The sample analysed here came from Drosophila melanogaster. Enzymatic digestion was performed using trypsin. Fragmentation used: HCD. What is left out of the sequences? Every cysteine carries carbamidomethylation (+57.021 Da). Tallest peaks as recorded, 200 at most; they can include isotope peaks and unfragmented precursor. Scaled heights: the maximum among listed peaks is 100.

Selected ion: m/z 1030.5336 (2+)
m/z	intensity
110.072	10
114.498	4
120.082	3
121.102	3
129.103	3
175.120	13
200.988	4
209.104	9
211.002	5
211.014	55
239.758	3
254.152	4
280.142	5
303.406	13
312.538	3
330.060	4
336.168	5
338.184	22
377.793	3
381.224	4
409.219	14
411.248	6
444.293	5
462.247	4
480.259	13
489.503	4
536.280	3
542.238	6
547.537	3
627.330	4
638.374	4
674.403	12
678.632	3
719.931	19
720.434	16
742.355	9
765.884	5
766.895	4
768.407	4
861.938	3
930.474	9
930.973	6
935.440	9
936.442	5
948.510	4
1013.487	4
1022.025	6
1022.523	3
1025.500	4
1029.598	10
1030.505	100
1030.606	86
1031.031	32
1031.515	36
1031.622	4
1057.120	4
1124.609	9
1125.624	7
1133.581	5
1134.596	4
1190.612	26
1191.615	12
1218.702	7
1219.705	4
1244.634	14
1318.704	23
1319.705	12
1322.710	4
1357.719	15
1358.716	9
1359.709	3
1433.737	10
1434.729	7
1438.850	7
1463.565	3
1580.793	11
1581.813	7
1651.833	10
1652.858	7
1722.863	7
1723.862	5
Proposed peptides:
1. TVHAAFDKGGQYFNIHVR | very strong
Calculated monoisotopic mass: 2059.0388 Da
Share of listed intensity explained: 33%
Bonds covered: 12 of 17
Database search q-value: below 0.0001
Species: Drosophila melanogaster
Peak assignments: 175.120 is y1 +R; 411.248 is y3 +HV; 638.374 is y5 +NI; 948.510 is y7 +YF; 1133.581 is y9 +GQ; 1190.612 is y10 +G; 1318.704 is y11 +K; 1433.737 is y12 +D; 1580.793 is y13 +F; 1651.833 is y14 +A; 1722.863 is y15 +A; 861.938 is y15 2+; 930.474 is y16 2+ +H; 338.184 is b3 +TVH; 409.219 is b4 +A; 480.259 is b5 +A; 627.330 is b6 +F; 742.355 is b7 +D; 768.407 is y6-NH3; 462.247 is b5-H2O; 381.224 is a4; 1022.025 is precursor-NH3 2+; 209.104 is internal-HA; 280.142 is internal-HAA; 110.072 is H immonium; 120.082 is F immonium; 930.973 is y16 2+ 13C; 1022.523 is precursor-NH3 2+ 13C; 1191.615 is y10 13C; 1319.705 is y11 13C; 1434.729 is y12 13C; 1723.862 is y15 13C